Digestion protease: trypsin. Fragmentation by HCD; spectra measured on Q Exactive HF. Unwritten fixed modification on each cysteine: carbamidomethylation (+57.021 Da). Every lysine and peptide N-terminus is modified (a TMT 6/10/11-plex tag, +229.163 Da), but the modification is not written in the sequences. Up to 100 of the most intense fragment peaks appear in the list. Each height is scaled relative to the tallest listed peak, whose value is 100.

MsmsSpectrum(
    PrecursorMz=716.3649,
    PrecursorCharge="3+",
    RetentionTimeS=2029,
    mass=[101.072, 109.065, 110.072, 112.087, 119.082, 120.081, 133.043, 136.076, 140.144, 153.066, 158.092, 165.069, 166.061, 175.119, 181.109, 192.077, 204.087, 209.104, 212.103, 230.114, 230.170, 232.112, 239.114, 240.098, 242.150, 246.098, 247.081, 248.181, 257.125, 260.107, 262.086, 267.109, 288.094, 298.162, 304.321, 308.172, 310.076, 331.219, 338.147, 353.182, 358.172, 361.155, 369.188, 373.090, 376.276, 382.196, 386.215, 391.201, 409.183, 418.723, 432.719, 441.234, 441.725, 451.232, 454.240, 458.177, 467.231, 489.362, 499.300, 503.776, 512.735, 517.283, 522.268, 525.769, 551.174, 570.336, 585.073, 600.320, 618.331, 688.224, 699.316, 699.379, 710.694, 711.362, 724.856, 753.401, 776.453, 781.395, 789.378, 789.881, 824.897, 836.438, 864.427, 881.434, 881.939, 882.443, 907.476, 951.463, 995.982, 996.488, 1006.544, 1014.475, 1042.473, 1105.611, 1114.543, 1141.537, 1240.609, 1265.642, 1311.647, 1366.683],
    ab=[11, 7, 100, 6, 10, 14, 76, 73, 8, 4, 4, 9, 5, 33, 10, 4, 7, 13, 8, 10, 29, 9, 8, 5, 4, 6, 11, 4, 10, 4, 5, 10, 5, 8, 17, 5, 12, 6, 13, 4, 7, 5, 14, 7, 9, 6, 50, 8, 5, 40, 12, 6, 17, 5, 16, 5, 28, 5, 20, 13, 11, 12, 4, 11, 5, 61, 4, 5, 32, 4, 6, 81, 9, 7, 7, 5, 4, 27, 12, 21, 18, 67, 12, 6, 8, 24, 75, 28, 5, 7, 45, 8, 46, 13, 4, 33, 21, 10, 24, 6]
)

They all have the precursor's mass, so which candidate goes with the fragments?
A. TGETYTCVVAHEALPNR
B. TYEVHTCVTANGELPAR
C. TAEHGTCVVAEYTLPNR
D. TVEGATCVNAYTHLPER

Answer: A
Matched b and y ions stand at 27 for A, 3 for B, 6 for C and 3 for D.

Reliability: 0.99
Annotation: imm H (110.07), imm R-NH3 (112.09), imm C(cam) (133.04), imm Y (136.08), y1-NH3 (158.09), y1 (175.12), int(AH-CO) (181.11), int(AH) (209.10), int(PN) (212.10), tag ion (230.17), int(CV-CO) (232.11), int(HE-CO) (239.11), int(CV) (260.11), int(TC) (262.09), int(HE) (267.11), int(VAH) (308.17), b1 (331.22), int(AHE) (338.15), int(TCV) (361.16), y3-NH3 (369.19), y3 (386.22), int(AHEA) (409.18), y7++ (418.72), int(HEAL) (451.23), y8++ (454.24), y4 (499.30), y9++ (503.78), b3 (517.28), y5 (570.34), b4-H2O (600.32), b4 (618.33), y6 (699.38), precursor-NH3+++ (710.69), b11++ (724.86), a5 (753.40), b5 (781.40), b12++ (789.38), b12++ isotope (789.88), b13++ (824.90), y7 (836.44), b6-H2O (864.43), b14++ (881.43), b14++ isotope (881.94), b6 (882.44), y8 (907.48), y9 (1006.54), a7 (1014.48), b7 (1042.47), y10 (1105.61), b8 (1141.54), b9 (1240.61), y11 (1265.64), b10 (1311.65), y12 (1366.68)